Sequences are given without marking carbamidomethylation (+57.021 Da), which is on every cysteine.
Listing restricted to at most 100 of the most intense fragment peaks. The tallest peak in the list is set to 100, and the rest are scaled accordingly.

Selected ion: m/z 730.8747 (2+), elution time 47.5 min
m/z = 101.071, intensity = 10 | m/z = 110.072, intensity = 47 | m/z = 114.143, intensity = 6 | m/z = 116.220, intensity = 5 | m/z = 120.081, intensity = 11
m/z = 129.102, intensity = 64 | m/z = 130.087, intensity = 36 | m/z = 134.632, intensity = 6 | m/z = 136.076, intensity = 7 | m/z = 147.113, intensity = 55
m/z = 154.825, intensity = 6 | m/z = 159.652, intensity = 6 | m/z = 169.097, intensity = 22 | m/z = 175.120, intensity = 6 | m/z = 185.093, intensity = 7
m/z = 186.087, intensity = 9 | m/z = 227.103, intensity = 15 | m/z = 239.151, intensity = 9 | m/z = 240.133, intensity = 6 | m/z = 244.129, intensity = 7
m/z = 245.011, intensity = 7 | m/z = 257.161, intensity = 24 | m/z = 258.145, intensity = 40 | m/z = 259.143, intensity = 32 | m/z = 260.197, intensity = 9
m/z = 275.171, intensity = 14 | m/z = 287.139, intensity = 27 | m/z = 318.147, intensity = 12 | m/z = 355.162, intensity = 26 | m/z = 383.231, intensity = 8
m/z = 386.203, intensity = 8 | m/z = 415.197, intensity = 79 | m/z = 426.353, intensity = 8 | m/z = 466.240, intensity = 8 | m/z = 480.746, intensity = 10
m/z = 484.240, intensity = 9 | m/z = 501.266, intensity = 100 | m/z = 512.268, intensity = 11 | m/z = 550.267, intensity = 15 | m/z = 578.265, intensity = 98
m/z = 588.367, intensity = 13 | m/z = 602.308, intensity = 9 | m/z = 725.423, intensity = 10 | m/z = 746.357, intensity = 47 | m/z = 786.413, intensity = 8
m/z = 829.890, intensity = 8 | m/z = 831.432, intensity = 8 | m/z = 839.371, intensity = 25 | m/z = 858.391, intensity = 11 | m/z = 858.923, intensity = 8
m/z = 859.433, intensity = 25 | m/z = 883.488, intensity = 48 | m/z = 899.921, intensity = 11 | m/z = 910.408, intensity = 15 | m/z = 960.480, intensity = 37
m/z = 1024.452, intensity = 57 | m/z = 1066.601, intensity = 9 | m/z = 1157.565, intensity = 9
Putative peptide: [Delta:H(2)C(2)]-PYQYPALTPEQK 90%
Modified residues: an acetaldehyde adduct on the N-terminus | Precursor error: +0.1 ppm | Bond coverage: 8 of 11 | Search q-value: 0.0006 | From protein: Fructose-bisphosphate aldolase A (ALDOA, P04075) | Position in protein: 2-13 | Measured neutral mass: 1459.735 Da | Order not fixed by the main ion series: P1-Y2, P5-A6, P9-E10
Annotation: immonium Q 101.071, y1-H2O 129.102, y1-NH3 130.087, immonium Y 136.076, y1 147.113, PA internal 169.097, PE internal 227.103, y2-H2O 257.161, y2-NH3 258.145, a2 259.143, y2 275.171, b2 287.139, PEQ internal 355.162, PALT internal 383.231, y3-H2O 386.203, b3 415.197, y4-NH3 484.240, y4 501.266, a4 550.267, b4 578.265, y5 602.308, b6 746.357, b7 859.433, y8 883.488, b8 960.480

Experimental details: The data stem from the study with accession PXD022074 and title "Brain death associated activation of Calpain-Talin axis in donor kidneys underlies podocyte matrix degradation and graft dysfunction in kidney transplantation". The sample originates from Homo sapiens. Proteins were cut into peptides with trypsin. MS instrument: Q Exactive HF.